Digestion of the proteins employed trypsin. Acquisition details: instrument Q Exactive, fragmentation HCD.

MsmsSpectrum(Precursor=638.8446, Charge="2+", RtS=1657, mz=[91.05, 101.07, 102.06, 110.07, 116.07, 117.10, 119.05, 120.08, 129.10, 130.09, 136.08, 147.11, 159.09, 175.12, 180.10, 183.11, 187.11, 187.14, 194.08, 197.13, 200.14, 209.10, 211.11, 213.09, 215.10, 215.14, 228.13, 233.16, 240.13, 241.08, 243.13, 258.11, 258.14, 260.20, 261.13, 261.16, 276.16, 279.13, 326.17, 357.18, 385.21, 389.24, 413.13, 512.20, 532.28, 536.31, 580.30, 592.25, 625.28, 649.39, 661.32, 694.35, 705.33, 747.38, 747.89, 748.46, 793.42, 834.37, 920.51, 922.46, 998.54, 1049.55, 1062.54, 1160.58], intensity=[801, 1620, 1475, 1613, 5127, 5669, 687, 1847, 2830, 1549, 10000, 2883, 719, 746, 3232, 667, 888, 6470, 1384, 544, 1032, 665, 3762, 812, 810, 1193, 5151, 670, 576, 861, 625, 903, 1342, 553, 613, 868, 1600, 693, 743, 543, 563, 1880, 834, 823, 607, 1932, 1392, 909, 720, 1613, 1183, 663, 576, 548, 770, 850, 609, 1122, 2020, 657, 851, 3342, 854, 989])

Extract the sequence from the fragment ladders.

For the precursor at m/z 638.8446 in charge state 2+, the neutral mass is 1275.675 Da.

y series, C-terminal residue first, counted from water plus a proton (19.018):
y1 147.11: +128.09 = K
y2 276.16: +129.05 = E
y3 389.24: +113.08 = L/I
y4 536.31: +147.07 = F
y5 649.39: +113.08 = L/I
y6 748.46: +99.07 = V
y8 920.51: +172.05 = possibly D + G (order not shown)
y9 1049.55: +129.04 = E
How far from the last y ion to MH+? 227.13 = possibly A + R, or L/I + N, or Q + V (order not shown)

b ions, from the N-terminus, starting at a proton (1.007):
b2 228.13: +227.12 = possibly A + R, or L/I + N, or Q + V (order not shown)
b3 357.18: +129.05 = E

The steps fix [227.12 Da]E[172.05 Da]VLFLEK, where a mass stands for residues that they leave open. I and L are not distinguished.

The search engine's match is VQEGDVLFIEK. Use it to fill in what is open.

Gap 227.12 -> VQ (227.127)
Gap 172.05 -> GD (172.048)
Calculated mass 1275.671 Da; observed 1275.675 Da.

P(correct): 99%
Peak annotations:
y1+ +K 147.11
y2+ +E 276.16
y3+ +I 389.24
y4+ +F 536.31
y5+ +L 649.39
y6+ +V 748.46
y8+ +GD 920.51
y9+ +E 1049.55
b2+ +VQ 228.13
b3+ +E 357.18
y1-H2O+ 129.10
y1-NH3+ 130.09
y2-H2O+ 258.14
y10-NH3+ 1160.58
y10-H2O++ 580.30
b2-NH3+ 211.11
b5-NH3+ 512.20
a2+ 200.14
internal GDVL 385.21
Imm-Q 101.07
Imm-E 102.06
Imm-F 120.08